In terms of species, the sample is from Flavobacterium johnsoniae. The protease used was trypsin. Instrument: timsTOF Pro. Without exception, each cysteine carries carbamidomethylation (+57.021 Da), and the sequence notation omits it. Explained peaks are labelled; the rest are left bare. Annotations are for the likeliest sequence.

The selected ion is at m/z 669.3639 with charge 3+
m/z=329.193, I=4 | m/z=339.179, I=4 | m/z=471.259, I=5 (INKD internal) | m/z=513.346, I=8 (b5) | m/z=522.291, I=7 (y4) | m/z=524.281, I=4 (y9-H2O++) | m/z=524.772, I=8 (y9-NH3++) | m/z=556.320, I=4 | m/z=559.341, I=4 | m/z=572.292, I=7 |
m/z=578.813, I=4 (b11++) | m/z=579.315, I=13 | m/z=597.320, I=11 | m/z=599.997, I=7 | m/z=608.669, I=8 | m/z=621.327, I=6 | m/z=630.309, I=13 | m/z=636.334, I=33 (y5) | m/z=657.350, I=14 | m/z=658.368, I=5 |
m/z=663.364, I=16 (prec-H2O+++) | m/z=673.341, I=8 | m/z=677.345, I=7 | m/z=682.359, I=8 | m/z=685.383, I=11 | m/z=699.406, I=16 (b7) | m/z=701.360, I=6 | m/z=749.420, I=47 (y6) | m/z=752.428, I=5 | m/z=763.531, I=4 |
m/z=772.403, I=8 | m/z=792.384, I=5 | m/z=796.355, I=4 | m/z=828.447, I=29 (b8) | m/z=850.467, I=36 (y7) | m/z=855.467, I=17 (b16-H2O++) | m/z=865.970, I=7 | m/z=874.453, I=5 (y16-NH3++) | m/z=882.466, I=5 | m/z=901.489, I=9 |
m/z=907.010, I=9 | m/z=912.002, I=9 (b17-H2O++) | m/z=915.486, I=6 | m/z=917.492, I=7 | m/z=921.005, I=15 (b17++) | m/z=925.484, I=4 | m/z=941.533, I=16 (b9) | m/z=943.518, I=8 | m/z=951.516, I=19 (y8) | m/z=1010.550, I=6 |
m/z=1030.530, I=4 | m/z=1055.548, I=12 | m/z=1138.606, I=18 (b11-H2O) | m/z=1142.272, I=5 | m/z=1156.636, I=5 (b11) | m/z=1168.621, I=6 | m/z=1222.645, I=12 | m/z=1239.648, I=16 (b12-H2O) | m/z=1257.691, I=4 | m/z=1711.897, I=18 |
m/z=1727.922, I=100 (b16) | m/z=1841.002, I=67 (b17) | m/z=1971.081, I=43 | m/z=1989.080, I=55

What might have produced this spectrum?
KLALSGEELNTTINKDLF, 99%

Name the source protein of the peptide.
Outer membrane protein, cobalt-zinc-cadmium efflux system (SAMN05444388_1216, A0A1M5VY65), residues 398 to 415; it is shared, with other genes numbering 1.

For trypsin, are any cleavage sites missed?
The sequence shows 2: after K1 and K15.